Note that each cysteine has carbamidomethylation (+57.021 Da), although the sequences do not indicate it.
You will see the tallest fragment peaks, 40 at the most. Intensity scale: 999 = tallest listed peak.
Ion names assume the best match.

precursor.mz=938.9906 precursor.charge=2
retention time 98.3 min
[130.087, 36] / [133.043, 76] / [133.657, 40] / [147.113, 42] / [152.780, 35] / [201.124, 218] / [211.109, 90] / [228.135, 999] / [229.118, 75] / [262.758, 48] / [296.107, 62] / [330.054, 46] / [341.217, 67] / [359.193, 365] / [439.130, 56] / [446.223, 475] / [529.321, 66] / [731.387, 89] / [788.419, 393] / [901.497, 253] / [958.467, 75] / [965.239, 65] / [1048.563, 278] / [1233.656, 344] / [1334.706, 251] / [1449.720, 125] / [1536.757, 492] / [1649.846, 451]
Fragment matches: 147.11 is y1 +K, 359.19 is y3 +PD, 446.22 is y4 +S, 731.39 is y7 +SVV, 788.42 is y8 +G, 901.50 is y9 +L, 1048.56 is y10 +F, 1233.66 is y12 +GQ, 1334.71 is y13 +T, 1449.72 is y14 +D, 1536.76 is y15 +S, 1649.85 is y16 +I, 228.14 is b2 +VQ, 341.22 is b3 +I, 130.09 is y1-17, 211.11 is b2-17, 958.47 is b9-18, 201.12 is internal IS
Best candidate: VQISDTGQFLGSVVSPDK
ID confidence: almost certain
PTMs: none
Error: +4.7 ppm
Matched intensity: 90%
Backbone bonds with an ion: 12 of 17
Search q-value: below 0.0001
Measured neutral mass: 1875.967 Da

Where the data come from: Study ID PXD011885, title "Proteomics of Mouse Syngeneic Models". Species sampled: Mus musculus. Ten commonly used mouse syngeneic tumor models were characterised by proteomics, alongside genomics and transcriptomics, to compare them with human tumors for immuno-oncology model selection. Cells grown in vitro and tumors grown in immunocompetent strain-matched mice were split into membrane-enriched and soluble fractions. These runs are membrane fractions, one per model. The sample: strain: A20; tumor type: B cell lymphoma; extract: membrane-enriched fraction. The peptides result from digestion with trypsin. Mass spectrometer Q Exactive, fragmentation HCD.